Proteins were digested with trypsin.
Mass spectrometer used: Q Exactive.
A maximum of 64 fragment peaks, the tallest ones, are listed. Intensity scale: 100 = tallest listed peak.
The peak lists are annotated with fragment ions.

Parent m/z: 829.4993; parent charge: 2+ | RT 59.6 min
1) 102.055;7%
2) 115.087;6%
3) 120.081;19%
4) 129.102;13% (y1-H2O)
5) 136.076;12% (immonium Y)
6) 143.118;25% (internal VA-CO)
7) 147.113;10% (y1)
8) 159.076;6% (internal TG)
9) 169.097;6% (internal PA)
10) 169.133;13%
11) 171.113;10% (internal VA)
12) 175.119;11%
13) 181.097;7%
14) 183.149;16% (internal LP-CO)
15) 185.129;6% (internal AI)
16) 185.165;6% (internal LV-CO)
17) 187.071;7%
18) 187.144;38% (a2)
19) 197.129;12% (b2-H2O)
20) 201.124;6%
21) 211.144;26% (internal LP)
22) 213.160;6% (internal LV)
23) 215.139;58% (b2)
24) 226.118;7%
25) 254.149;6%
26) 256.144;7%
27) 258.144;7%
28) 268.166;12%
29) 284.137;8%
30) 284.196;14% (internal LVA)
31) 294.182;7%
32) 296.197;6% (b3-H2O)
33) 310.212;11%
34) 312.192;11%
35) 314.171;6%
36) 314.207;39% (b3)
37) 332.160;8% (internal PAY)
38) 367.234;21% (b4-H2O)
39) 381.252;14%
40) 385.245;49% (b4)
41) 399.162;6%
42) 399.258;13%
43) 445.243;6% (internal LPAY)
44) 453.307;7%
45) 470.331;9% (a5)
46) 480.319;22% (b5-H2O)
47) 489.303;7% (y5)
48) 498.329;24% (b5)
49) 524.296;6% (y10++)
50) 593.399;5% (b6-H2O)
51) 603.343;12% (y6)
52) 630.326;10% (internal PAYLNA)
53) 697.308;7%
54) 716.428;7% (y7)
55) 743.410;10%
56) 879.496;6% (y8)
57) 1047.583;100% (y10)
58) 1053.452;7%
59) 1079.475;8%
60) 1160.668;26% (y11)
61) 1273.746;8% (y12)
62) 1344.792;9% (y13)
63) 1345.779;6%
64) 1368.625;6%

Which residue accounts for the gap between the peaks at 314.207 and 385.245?
Difference 71.038, in line with alanine (A) (residue mass 71.037).

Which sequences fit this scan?
TLVAILPAYLNALTGK
Chance of being right: 99%
Runners-up: none in contention

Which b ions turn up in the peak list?
b2, b3, b4 and b5.